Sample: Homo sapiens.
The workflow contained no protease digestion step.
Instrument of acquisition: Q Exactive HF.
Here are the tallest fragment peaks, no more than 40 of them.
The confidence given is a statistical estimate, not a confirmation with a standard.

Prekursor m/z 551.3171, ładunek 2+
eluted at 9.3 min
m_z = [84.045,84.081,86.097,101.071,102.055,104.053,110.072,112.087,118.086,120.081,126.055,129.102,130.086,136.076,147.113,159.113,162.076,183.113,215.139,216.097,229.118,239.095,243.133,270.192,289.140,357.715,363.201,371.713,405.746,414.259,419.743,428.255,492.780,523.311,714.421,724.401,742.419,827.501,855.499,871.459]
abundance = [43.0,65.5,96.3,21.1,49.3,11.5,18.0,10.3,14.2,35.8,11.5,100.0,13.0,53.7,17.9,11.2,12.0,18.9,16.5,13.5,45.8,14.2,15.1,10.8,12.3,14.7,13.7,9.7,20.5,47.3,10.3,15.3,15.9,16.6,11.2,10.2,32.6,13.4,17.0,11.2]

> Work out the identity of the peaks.
84.05: imm E-H2O
84.08: imm K-NH3
86.10: imm L/I
101.07: imm Q
102.06: imm E
112.09: imm R-NH3
118.09: y1
229.12: y2-H2O
270.19: b2
363.20: b6-NH3 2+
371.71: b6 2+
419.74: b7-NH3 2+
428.26: b7 2+
492.78: b8 2+
714.42: a6
724.40: b6-H2O
742.42: b6
855.50: b7

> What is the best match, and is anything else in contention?
  RIKSQELEV [0.95]

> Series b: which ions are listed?
b2, b6, b7 and b8.

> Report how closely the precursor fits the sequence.
The computed m/z is 551.3168; the error is therefore +0.6 ppm.